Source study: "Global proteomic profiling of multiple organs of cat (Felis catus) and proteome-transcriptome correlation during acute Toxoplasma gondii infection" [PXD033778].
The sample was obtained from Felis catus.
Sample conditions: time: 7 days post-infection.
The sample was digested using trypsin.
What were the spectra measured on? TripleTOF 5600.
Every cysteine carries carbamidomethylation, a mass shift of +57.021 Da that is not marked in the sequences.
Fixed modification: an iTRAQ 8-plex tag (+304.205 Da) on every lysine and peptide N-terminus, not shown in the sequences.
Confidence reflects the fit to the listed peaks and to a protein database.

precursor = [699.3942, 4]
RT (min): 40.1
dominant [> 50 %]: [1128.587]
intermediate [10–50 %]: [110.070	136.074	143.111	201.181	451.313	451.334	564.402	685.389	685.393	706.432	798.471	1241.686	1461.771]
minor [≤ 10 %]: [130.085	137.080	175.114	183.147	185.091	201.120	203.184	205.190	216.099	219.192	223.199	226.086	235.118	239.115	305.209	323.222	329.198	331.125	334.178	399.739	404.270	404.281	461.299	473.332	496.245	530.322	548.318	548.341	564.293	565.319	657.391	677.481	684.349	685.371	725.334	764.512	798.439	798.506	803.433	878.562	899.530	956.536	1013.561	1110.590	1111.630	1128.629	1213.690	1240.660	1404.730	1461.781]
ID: VGSHITGGDIYGIVNENSLIK
Estimated confidence: confident
Modifications: only the fixed ones
Chemical formula: C110[13C]14H204N32[15N]2O38
Precursor mass error: -0.3 ppm
Bond coverage: 17 of 20
From protein: V-type proton ATPase catalytic subunit A (ATP6V1A, A0ABI7XGE4)
Location: 144-164
Species: Felis catus
Fragment matches:
451.313 → y1
564.402 → y2
677.481 → y3
764.512 → y4
878.562 → y5
404.281 → b1
461.299 → b2
548.341 → b3
685.393 → b4
798.471 → b5
399.739 → b5 2+
899.530 → b6
956.536 → b7
1013.561 → b8
1128.587 → b9
1241.686 → b10
1404.730 → b11
1461.771 → b12
530.322 → b3-H2O
1110.590 → b9-H2O
657.391 → a4
201.120 → internal SL
331.125 → internal ENS
110.070 → immonium H
136.074 → immonium Y
305.209 → whole tag